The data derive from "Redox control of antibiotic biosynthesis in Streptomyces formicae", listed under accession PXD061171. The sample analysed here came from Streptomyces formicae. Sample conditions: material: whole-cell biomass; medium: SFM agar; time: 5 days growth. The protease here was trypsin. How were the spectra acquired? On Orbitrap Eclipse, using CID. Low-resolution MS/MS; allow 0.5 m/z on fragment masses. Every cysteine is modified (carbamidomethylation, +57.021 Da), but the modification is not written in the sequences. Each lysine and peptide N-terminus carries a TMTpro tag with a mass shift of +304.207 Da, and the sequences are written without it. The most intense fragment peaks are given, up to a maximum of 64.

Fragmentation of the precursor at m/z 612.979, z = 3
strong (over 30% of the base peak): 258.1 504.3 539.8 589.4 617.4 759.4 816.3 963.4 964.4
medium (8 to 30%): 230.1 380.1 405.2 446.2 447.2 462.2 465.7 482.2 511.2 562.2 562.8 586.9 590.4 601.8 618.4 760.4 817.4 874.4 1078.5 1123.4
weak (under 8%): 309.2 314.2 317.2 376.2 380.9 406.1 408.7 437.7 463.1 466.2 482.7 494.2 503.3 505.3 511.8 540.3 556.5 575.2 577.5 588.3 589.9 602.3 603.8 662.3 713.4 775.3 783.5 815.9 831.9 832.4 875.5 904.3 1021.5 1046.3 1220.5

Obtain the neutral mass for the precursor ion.
1835.915 Da, where the mass equals 3 times (m/z − 1.00728).

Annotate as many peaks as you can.
317.2 is y3 | 446.2 is y4 | 575.2 is y5 | 662.3 is y6 | 759.4 is y7 | 380.1 is y7++ | 816.3 is y8 | 408.7 is y8++ | 963.4 is y9 | 482.2 is y9++ | 1123.4 is y10 | 562.2 is y10++ | 1220.5 is y11 | 376.2 is b1 | 447.2 is b2 | 504.3 is b3 | 617.4 is b4 | 874.4 is b6 | 1021.5 is b7 | 511.2 is b7++ | 1078.5 is b8 | 539.8 is b8++ | 588.3 is b9++ | 831.9 is b14++ | 601.8 is y11-H2O++ | 589.4 is a4 | 505.3 is b3 M+1 | 618.4 is b4 M+1 | 760.4 is y7 M+1 | 817.4 is y8 M+1 | 875.5 is b6 M+1 | 964.4 is y9 M+1

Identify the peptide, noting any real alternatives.
AAGIPCFGPSEEAAR
How sure: 99%
Lower-ranked matches: none found

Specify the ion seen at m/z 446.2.
At m/z 446.2: y4, corresponding to the last 4 residues (EAAR), charge 1+.